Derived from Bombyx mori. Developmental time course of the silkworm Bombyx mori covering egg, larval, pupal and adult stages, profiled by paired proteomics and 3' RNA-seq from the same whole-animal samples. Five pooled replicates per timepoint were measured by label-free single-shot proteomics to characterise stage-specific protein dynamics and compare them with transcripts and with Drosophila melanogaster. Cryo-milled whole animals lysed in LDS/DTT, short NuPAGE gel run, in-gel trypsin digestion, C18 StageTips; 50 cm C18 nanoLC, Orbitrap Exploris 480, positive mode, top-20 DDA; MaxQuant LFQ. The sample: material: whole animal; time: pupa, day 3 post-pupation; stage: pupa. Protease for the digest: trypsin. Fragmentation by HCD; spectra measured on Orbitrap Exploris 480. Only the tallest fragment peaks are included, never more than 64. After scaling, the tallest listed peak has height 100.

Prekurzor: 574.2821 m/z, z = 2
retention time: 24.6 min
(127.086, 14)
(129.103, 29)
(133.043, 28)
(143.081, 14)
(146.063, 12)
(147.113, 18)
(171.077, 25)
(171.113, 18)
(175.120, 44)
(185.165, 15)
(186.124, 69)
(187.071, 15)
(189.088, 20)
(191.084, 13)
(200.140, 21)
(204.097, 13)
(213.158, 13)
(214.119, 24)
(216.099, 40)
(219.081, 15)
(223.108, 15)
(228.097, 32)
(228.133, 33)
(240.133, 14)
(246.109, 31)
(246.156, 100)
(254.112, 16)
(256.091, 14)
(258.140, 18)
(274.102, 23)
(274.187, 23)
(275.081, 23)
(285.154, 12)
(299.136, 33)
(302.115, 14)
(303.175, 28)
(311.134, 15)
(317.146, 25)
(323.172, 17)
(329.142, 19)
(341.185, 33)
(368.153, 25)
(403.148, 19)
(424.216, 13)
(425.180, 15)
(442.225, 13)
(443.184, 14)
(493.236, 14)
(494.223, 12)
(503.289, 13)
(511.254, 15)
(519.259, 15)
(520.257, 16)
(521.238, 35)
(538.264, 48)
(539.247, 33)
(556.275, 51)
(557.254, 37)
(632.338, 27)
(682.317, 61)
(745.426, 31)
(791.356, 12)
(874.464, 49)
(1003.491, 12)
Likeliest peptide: [Carbamidomethyl]-SEELEEAKR, probability 0.65; SE[Carbamidomethyl]ELEEAKR, probability 0.20
Same sequence; the site is what is uncertain.
Measured neutral mass: 1146.550 Da
Peaks accounted for under the best match:
m/z 874.46: y7
m/z 175.12: y1
m/z 745.43: y6
m/z 246.11: a2
m/z 632.34: y5
m/z 274.10: b2
m/z 403.15: b3
m/z 256.09: b2-H2O
m/z 503.29: y4
m/z 1003.49: y8